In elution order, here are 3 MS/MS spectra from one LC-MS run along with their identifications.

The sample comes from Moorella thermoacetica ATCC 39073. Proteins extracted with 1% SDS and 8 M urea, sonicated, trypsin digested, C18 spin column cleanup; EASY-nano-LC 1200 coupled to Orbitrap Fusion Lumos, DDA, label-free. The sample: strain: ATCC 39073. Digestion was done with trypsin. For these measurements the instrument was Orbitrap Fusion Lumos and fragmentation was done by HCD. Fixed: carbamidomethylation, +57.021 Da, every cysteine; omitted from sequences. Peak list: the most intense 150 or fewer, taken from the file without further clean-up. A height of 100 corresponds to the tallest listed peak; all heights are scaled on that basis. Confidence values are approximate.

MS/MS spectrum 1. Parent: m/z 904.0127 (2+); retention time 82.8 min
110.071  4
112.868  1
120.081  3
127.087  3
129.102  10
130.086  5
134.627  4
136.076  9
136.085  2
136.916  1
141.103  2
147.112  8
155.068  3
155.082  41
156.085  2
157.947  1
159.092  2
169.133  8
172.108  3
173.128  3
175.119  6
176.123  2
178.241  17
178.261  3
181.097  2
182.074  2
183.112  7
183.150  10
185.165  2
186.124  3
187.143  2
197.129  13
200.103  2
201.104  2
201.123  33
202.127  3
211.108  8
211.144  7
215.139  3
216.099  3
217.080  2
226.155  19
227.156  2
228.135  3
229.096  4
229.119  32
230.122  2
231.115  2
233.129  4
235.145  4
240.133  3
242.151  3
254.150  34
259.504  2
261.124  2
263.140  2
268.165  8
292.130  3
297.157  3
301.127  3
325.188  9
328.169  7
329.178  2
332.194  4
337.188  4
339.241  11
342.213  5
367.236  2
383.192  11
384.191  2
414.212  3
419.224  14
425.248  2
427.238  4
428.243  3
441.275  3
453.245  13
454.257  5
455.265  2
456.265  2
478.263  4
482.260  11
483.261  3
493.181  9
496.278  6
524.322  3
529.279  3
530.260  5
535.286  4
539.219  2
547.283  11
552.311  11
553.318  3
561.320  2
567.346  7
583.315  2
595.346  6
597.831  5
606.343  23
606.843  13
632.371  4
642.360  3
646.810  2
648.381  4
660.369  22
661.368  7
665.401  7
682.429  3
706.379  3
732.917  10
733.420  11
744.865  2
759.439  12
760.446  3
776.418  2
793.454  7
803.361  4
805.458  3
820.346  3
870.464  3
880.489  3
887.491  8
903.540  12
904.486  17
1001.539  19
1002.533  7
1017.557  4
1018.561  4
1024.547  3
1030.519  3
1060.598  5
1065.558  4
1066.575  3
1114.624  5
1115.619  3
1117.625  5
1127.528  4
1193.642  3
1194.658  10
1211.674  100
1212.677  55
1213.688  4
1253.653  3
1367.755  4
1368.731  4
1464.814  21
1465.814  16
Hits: {"EVLPGVPLNQVLQSGQK selected as M+1": "confident"}
Modified residues: none
Chemical formula: C80H136N22O25
Backbone bonds with an ion: 14 of 16
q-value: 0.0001
Protein's organism: Moorella thermoacetica
Peak annotations:
mz,ion
127.087,internal PG-CO
129.102,y1-H2O
130.086,y1-NH3
147.112,y1
155.082,internal PG
156.085,internal PG iso1
169.133,internal VP-CO
183.150,internal LP-CO
197.129,internal VP
201.123,a2
202.127,a2 iso1
211.108,b2-H2O
211.144,internal LP
216.099,internal QS
228.135,internal LN
229.119,b2
230.122,b2 iso1
242.151,internal LQ
254.150,internal PGV
268.165,internal LPG
325.188,internal PLN
332.194,y3
367.236,internal VLPG
419.224,y4
453.245,internal PLNQ
455.265,internal LNQV
478.263,b5-H2O
496.278,b5
529.279,y5-H2O
530.260,y5-NH3
547.283,y5
552.311,internal PLNQV
553.318,internal PLNQV iso1
595.346,b6
597.831,y11-NH3^2
606.343,y11^2
606.843,y11^2 iso1
642.360,y6-H2O
660.369,y6
661.368,y6 iso1
665.401,internal PLNQVL
732.917,y14^2
733.420,y14^2 iso1
759.439,y7
760.446,y7 iso1
870.464,y8-NH3
887.491,y8
1001.539,y9
1114.624,y10
1115.619,y10 iso1
1194.658,y11-NH3
1211.674,y11
1212.677,y11 iso1
1213.688,y11 iso2
1367.755,y13
1464.814,y14
1465.814,y14 iso1

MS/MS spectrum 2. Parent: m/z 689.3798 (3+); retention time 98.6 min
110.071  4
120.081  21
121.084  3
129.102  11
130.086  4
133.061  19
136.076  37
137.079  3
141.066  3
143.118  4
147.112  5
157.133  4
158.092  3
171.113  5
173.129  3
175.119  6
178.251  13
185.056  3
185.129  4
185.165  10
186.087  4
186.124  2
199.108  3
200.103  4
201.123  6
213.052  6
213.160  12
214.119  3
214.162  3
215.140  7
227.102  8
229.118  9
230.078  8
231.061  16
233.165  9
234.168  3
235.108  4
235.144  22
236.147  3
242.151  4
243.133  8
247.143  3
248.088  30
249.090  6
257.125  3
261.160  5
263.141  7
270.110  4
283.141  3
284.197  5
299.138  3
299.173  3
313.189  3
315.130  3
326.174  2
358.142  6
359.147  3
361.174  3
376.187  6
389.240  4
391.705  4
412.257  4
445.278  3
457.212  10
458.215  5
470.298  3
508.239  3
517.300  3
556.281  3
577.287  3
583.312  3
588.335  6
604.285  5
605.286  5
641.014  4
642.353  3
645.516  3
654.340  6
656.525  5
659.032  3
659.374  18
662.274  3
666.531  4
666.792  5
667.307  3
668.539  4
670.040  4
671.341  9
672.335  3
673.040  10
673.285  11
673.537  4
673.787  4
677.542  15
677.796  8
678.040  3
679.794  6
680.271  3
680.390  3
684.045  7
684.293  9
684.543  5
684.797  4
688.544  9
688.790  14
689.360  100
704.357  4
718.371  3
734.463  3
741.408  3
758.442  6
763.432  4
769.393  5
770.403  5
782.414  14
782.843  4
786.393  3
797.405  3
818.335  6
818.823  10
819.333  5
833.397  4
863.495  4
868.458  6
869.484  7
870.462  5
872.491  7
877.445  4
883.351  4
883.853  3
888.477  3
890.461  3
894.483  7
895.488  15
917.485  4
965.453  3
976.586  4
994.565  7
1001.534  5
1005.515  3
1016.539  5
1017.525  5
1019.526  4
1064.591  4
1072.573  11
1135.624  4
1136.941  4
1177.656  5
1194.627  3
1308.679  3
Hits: {"KPELN(+0.98)AQLVAENVAAQLEK": "fairly confident"}
Modified residues: deamidation on N5
Chemical formula: C90H152N24O31
Backbone bonds with an ion: 13 of 18
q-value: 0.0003
Protein's organism: Moorella thermoacetica
Peak annotations:
mz,ion
129.102,y1-H2O
130.086,y1-NH3
147.112,y1
389.240,y3
391.705,b7^2
517.300,y4
583.312,b5
588.335,y5
642.353,y6-NH3
654.340,b6
659.374,y6
741.408,y7-NH3
758.442,y7
782.414,b7
872.491,y8
895.488,b8
994.565,b9
1001.534,y9
1072.573,y10
1194.627,b11
1308.679,b12

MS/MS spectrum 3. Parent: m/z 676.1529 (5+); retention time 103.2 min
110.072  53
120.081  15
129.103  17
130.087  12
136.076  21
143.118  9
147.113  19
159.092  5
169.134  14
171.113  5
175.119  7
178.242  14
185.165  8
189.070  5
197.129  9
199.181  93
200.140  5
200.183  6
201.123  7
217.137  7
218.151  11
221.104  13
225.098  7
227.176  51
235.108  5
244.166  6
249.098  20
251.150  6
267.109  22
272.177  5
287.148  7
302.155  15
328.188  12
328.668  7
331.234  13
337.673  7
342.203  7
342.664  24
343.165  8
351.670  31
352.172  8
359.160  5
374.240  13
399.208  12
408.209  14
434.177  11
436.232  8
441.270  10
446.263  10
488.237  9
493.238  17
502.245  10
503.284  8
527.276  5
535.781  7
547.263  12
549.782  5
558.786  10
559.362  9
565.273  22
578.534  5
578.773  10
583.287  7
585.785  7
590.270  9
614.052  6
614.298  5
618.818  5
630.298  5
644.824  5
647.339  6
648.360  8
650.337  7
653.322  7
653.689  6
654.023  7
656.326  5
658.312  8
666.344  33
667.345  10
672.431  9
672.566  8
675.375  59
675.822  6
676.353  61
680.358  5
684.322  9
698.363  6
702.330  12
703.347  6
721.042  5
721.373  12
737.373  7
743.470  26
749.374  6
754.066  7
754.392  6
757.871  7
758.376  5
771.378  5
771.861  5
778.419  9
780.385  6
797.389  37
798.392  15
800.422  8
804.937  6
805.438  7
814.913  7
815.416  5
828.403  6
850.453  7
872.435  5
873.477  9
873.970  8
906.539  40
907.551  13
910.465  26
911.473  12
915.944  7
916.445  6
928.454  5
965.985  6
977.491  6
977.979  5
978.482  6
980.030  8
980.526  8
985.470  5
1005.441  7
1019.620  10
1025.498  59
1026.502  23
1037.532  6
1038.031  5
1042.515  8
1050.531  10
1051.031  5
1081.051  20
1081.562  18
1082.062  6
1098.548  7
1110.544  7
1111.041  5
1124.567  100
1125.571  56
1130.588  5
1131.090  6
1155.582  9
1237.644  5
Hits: {"EHGGALHLMGLVSDGGVHSHLDHLYALLDLAK selected as M+1": "confident"}
Modified residues: none
Chemical formula: C150H235N43O44S
Backbone bonds with an ion: 20 of 31
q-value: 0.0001
Peak annotations:
mz,ion
110.072,immonium H
129.103,y1-H2O
130.087,y1-NH3
136.076,immonium Y
147.113,y1
200.140,y2-H2O
201.123,y2-NH3
218.151,y2
249.098,b2-H2O
267.109,b2
302.155,internal LMG
331.234,y3
342.203,internal LLD
342.664,b7-H2O^2
343.165,b7-H2O^2 iso1
351.670,b7^2
352.172,b7^2 iso1
359.160,internal VSDG
399.208,b8-H2O^2
408.209,b8^2
434.177,b5-H2O
446.263,y4
493.238,b10-H2O^2
502.245,b10^2
547.263,b6-H2O
549.782,b11-H2O^2
558.786,b11^2
565.273,b6
653.689,y18^3
654.023,y18^3 iso1
672.431,y6
684.322,b7-H2O
702.330,b7
721.042,y20^3
721.373,y20^3 iso1
743.470,y7
754.066,y21^3
804.937,y14^2
805.438,y14^2 iso1
873.477,y15^2
906.539,y8
928.454,b9-H2O
977.491,b28^3
980.030,y18^2
980.526,y18^2 iso1
985.470,b10-H2O
1019.620,y9
1037.532,y19^2
1038.031,y19^2 iso1
1081.051,y20^2
1081.562,y20^2 iso1
1082.062,y20^2 iso2
1098.548,b11-H2O
1110.544,b22^2
1111.041,b22^2 iso1
1130.588,y21^2
1131.090,y21^2 iso1